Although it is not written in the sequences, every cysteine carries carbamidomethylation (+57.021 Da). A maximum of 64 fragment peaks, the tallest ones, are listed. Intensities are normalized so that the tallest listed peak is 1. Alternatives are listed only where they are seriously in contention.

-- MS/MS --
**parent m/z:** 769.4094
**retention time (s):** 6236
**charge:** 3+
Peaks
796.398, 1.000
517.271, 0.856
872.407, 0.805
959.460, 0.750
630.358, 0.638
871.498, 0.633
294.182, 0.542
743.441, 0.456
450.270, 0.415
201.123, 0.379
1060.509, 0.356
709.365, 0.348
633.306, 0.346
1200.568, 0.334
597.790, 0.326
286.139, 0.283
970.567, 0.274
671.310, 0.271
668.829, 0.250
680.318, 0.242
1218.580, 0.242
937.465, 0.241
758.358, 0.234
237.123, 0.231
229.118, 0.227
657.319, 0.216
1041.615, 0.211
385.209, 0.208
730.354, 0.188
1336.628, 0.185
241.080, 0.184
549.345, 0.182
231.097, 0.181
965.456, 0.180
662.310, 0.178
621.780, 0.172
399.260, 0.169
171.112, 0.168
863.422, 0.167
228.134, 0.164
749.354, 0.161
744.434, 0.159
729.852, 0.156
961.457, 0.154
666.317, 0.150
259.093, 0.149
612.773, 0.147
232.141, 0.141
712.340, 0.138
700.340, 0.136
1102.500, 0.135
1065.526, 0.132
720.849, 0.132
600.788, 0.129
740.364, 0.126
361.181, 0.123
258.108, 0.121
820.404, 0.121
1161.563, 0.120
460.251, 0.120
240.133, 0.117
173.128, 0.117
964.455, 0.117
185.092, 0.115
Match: EVSSVHQAVQEAAVQLLGVEGR
Match confidence: high
Formula: C98H164N30O34
Calculated monoisotopic mass: 2305.2026 Da
Precursor mass error: +1.6 ppm
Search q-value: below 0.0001
From protein: Phenylalanine--tRNA ligase, mitochondrial (I79_003078, G3GZ27)
Location: 429-450
Organism: Cricetulus griseus
Annotated peaks:
ion	m/z
y5	517.271
y6	630.358
y8	871.498
y7	743.441
a2	201.123
b14-H2O(2+)	709.365
b12(2+)	633.306
b11(2+)	597.790
int. GVE	286.139
y9	970.567
b13(2+)	668.829
b9	937.465
b2	229.118
y10	1041.615
b13	1336.628
b7-H2O	749.354
y2	232.141
b10	1065.526
y3	361.181
b8-H2O	820.404
y4	460.251

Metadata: The sample derives from Cricetulus griseus. Sample details: strain: CHO-K1 (monoclonal antibody producing); material: cells; medium: SFM-II; treatment: temperature shift to 31 °C. Protease for the digest: trypsin. Spectra from Orbitrap Eclipse, fragmentation method HCD.